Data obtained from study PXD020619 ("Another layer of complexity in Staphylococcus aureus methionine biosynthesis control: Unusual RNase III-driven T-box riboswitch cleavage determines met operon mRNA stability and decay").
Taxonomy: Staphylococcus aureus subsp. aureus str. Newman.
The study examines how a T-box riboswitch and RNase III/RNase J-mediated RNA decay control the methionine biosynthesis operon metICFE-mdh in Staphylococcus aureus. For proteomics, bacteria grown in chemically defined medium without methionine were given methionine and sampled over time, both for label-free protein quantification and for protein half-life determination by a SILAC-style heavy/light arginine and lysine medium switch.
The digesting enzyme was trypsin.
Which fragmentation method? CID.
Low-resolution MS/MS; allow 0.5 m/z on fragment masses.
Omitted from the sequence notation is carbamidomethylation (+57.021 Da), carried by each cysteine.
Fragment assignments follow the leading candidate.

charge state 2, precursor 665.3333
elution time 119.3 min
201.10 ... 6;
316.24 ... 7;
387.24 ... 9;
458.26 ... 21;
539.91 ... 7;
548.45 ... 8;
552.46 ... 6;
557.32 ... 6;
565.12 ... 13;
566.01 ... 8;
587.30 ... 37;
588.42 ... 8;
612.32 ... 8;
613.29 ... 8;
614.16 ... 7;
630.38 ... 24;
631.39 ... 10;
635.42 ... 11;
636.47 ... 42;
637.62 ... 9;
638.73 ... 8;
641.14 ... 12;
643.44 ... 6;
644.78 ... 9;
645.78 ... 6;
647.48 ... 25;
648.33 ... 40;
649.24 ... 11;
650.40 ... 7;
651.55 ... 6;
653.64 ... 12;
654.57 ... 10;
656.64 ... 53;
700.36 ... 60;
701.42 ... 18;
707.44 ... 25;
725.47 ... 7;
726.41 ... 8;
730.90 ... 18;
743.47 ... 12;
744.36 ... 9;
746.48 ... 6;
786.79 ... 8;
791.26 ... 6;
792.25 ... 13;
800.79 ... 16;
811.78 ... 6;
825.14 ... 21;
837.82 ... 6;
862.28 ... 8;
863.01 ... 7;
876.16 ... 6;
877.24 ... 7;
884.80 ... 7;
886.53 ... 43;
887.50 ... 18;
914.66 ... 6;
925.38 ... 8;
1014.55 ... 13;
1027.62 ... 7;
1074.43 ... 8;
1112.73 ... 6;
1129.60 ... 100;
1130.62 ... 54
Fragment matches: 387.24 y3 +MTK(+8.01), 458.26 y4 +A, 587.30 y5 +E, 700.36 y6 +I, 886.53 y7 +W, 1014.55 y8 +Q, 1129.60 y9 +D, 201.10 b2 +TV, 316.24 b3 +D, 630.38 b5 +QW, 743.47 b6 +I, 1074.43 b9 +EAM, 612.32 b5-H2O, 725.47 b6-H2O, 726.41 b6-NH3, 925.38 b8-H2O, 656.64 prec-H2O++, 588.42 y5 M+1, 631.39 b5 M+1, 701.42 y6 M+1, 887.50 y7 M+1, 1130.62 y9 M+1
Likeliest peptide: TVDQWIEAMTK(+8.01) (99%)
Precursor mass error: -0.4 ppm | Share of listed intensity explained: 53% | Backbone bonds with an ion: 8 of 10 | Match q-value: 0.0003 | Organism: Staphylococcus aureus